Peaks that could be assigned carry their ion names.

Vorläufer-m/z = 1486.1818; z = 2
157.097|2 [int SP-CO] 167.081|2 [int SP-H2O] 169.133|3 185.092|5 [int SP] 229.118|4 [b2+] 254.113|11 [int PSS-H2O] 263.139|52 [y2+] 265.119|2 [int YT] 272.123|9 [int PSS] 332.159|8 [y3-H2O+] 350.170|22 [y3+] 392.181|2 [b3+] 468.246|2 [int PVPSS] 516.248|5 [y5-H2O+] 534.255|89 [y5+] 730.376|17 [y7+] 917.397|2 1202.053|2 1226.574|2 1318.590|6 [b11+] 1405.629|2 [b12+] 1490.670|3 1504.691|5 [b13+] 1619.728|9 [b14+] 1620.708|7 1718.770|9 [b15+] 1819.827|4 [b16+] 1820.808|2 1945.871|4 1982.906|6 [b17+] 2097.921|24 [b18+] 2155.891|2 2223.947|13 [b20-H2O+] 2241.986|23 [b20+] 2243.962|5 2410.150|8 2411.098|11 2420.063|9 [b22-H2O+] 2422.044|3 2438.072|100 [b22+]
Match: VEYTPYEEGLHSVDVTYDGSPVPSSPF - confident
PTMs: none
Molecular formula: C135H191N29O47
Protein: Filamin-A (FLNA, P21333)
Protein's organism: Homo sapiens
Cleavage: one end was not made by the enzyme

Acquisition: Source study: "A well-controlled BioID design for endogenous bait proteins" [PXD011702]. Species of origin: Homo sapiens. Sample details: strain: HCT116; material: cells; treatment: doxorubicin and biotin; dose: doxorubicin 1 µM; biotin 50 µM; time: 24 h; medium: McCoy's 5A with dialyzed FBS; extract: streptavidin enrichment of biotinylated proteins. Proteins were digested with trypsin. MS/MS acquired on Q Exactive. Processing: isotope clusters collapsed and converted to charge 1; other peaks left as measured.